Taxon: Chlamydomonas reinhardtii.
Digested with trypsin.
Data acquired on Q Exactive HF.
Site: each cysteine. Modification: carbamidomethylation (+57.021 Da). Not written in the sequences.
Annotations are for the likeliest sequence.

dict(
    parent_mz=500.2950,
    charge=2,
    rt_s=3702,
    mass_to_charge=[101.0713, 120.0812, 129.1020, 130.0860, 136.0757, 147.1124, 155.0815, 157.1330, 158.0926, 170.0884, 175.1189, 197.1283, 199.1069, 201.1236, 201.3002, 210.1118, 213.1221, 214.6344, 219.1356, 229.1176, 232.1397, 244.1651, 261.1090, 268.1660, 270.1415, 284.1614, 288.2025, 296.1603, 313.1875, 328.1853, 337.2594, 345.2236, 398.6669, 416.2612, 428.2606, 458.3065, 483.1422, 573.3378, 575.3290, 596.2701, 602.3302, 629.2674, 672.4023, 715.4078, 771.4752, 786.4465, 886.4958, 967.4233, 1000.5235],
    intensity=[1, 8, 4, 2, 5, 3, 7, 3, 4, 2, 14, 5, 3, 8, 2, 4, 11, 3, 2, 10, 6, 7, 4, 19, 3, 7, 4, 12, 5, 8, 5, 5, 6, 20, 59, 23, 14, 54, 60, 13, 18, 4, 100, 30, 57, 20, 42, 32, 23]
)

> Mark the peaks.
[(175.1189, "y1"), (232.1397, "y2"), (345.2236, "y3"), (458.3065, "y4"), (573.3378, "y5"), (672.4023, "y6"), (771.4752, "y7"), (886.4958, "y8"), (229.1176, "b2"), (328.1853, "b3"), (158.0926, "y1-NH3"), (201.1236, "a2")]

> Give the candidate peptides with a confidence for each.
LDVVDLIGR, high, 99%

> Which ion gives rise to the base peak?
Peak m/z 672.4023 -> y6: the last 6 residues (VDLIGR), charge 1+.